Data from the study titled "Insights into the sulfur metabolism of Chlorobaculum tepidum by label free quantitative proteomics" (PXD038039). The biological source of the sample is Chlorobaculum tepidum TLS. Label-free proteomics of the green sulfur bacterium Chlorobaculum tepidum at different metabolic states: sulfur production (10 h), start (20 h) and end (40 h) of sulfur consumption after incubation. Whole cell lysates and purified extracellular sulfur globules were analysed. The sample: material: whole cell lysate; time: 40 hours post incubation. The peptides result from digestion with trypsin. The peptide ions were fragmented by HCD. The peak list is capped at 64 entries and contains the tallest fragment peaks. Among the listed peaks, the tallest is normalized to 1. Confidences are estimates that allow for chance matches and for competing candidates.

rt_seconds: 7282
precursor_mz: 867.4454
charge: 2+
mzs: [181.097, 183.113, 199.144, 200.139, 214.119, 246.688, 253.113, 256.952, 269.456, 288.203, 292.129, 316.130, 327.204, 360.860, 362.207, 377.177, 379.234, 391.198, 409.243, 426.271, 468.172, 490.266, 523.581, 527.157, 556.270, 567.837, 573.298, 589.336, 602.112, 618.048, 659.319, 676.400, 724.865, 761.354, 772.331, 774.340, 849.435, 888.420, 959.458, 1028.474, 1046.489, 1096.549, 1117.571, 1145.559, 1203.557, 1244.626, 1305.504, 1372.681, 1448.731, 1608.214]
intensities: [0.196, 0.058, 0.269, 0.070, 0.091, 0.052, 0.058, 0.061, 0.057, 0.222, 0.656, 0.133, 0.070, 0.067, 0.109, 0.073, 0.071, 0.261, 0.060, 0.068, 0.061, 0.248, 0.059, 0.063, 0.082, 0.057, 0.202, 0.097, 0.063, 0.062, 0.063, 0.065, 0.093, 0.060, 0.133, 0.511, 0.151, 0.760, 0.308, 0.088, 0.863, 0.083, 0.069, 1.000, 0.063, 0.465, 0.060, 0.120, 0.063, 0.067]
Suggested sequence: VVYQVVSAPW[+31.9898]PVSDR (fairly high)
Theoretical neutral mass: 1732.8784 Da
Precursor mass error: -1.3 ppm
Explained intensity: 72%
Backbone bonds with an ion: 9 of 14
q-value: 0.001
Organism: Chlorobaculum tepidum
Order taken from the database: P9-W10, P11-V12, S13-R15
Explained peaks: 199.144 -> b2+, 292.129 -> internal-YQ, 316.130 -> internal-PW[+31.9898], 327.204 -> internal-QVV, 362.207 -> b3+, 377.177 -> y3+, 391.198 -> internal-VYQ, 490.266 -> b4+, 556.270 -> y5-NH3+, 573.298 -> y5+, 589.336 -> b5+, 774.340 -> y6-NH3+, 888.420 -> y7+, 959.458 -> y8+, 1028.474 -> y9-H2O+, 1046.489 -> y9+, 1145.559 -> y10+, 1244.626 -> y11+, 1372.681 -> y12+